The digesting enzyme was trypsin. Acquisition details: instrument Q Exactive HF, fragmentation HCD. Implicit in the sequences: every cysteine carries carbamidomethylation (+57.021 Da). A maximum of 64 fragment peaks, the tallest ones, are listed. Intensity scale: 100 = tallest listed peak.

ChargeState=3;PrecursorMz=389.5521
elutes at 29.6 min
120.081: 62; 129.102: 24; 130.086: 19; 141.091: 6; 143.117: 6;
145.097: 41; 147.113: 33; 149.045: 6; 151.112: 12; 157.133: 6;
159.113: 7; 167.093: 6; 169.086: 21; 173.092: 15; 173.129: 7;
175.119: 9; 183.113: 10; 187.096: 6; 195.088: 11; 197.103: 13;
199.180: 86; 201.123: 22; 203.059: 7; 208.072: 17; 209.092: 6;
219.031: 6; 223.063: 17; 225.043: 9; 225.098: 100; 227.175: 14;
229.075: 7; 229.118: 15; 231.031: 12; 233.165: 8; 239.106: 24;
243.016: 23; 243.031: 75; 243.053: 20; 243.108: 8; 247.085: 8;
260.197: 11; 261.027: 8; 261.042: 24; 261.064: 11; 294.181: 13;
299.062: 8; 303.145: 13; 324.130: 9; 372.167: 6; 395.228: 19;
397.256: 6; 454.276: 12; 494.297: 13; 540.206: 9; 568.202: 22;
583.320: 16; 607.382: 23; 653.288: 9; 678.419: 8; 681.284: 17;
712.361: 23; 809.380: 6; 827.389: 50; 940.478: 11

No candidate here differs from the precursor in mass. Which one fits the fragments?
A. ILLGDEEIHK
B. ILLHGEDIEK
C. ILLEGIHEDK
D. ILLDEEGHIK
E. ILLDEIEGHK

The answer is D.

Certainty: secure, 99%
Peak assignments:
y1-H2O: 129.10
y1-NH3: 130.09
y1: 147.11
a2: 199.18
b2: 227.18
y2: 260.20
int EGH: 324.13
y3: 397.26
y4: 454.28
y5: 583.32
y6: 712.36
y7-H2O: 809.38
y7: 827.39
y8: 940.48